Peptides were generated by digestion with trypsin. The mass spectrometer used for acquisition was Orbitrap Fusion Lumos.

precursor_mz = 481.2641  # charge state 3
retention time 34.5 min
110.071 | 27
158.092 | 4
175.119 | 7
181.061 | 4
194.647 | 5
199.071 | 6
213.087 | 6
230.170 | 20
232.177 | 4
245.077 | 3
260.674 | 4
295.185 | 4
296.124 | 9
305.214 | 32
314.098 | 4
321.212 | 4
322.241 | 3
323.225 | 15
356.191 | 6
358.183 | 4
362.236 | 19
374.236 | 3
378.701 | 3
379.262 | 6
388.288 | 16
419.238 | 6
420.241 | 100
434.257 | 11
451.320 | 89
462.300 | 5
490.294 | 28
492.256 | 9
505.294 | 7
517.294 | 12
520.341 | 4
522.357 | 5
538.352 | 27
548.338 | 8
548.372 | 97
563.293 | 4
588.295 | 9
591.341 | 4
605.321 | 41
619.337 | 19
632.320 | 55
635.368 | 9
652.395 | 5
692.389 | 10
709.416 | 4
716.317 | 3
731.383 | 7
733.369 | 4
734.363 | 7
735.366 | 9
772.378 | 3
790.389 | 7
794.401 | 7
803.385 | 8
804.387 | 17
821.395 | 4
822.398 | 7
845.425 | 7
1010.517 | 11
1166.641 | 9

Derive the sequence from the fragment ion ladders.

Precursor m/z = 481.2641, charge = 3+, neutral mass = 1440.770 Da.

Starting from water plus a proton (19.018), the y series reads from the C-terminus:
y1 451.320: +432.302 = K(+304.21)
y2 538.352: +87.032 = S
y3 652.395: +114.043 = N
y4 709.416: +57.021 = G
The whole peptide (MH+) lies 732.36 above the last y ion, matching unidentified residues

Reading from the N-terminal end, the b series starts at a proton (1.007):
b1 420.241: +419.234 = D with the terminal +304.21
b2 517.294: +97.053 = P
b3 632.320: +115.026 = D
b4 733.369: +101.049 = T
b5 790.389: +57.020 = G
Step from the last b ion to MH+ less water: 633.38 = unidentified residues

The match is the peptide (tmtpro)-DPDTGNSK(tmtpro). Its calculated mass is 1440.771 Da.

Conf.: high
What each peak is: 260.674 is y2-H2O^2+ | 305.214 is tag ion | 420.241 is b1 | 451.320 is y1 | 517.294 is b2 | 520.341 is y2-H2O | 538.352 is y2 | 632.320 is b3 | 635.368 is y3-NH3 | 652.395 is y3 | 692.389 is y4-NH3 | 709.416 is y4 | 733.369 is b4 | 772.378 is b5-H2O | 790.389 is b5